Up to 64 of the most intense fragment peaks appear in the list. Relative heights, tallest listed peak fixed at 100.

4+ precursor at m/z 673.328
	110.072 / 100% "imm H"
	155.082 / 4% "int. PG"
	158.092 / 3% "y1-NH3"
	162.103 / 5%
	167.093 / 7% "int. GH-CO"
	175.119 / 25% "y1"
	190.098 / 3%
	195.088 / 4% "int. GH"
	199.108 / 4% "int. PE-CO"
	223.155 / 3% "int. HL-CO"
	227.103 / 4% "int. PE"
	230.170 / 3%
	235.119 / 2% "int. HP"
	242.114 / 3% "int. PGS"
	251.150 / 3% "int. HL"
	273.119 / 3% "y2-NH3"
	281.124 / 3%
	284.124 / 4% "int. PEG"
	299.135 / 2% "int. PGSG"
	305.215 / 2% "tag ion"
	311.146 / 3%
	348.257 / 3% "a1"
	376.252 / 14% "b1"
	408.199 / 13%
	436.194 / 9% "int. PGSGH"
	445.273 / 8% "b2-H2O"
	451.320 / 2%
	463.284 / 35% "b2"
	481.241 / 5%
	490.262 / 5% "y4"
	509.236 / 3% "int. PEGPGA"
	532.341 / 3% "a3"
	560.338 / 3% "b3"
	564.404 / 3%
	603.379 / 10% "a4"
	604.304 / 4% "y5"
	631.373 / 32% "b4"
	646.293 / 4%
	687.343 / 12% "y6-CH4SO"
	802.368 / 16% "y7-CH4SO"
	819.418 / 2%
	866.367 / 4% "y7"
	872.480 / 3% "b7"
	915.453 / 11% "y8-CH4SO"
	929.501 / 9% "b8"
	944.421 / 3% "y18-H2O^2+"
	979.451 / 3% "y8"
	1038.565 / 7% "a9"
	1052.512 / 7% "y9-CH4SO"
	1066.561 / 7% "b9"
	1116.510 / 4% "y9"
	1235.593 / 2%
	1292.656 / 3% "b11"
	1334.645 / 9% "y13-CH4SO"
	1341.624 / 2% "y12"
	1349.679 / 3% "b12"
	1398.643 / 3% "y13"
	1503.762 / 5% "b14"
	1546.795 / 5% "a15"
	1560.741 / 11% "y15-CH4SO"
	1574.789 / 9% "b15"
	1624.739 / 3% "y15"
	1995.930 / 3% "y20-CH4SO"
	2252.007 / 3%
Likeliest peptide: (+304.21)-ASPAPGSGHPEGPGAHLDM(+15.99)NSLDR
P(correct): 0.99
PTMs: a TMTpro tag on the N-terminus and oxidation on M19
Calculated mass: 2689.2839 Da
Explained intensity: 89%
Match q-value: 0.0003
Organism: Homo sapiens
Measured neutral mass: 2689.283 Da
Residues the ladder does not order: P5-S7, P10-E11, P13-G14, D18-M19, S21-D23

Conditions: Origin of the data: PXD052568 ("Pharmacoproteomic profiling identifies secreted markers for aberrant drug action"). Sample origin: Homo sapiens. Recorded for this sample: strain: HepaRG. Cleaved with trypsin.